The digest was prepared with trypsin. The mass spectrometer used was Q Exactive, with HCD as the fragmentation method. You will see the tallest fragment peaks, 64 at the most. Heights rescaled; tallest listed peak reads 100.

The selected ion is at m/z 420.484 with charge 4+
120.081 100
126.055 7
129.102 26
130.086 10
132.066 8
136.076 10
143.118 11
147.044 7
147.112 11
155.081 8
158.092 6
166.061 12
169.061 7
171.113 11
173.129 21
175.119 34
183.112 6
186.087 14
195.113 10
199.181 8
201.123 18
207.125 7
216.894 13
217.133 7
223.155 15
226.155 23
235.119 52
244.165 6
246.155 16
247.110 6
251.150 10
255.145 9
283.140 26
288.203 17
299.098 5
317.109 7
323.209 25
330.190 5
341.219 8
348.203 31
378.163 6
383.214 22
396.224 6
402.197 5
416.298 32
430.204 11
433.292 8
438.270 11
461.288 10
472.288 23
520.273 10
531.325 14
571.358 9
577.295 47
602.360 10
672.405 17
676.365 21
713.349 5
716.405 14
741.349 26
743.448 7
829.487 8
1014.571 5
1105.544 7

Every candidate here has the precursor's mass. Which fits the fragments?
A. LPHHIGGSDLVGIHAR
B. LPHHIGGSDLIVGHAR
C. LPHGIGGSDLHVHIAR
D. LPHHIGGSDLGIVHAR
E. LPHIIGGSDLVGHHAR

Option E. Ion matches (b and y): 4 for A, 4 for B, 3 for C, 4 for D and 9 for E.

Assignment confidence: 99%
Peak labels: 158.09 is y1-NH3 | 175.12 is y1 | 246.16 is y2 | 317.11 is int(GGSD) | 330.19 is b3-H2O | 341.22 is int(IIGG) | 348.20 is b3 | 383.21 is y3 | 433.29 is a4 | 461.29 is b4 | 520.27 is y4 | 577.30 is y5 | 676.37 is y6 | 1105.54 is y11
Likely interfering peptide: FPGQLNADLRK (3+), giving 147.11 is y1 | 416.30 is y3 | 531.33 is y4 | 602.36 is y5 | 716.41 is y6 | 829.49 is y7 | 1014.57 is y9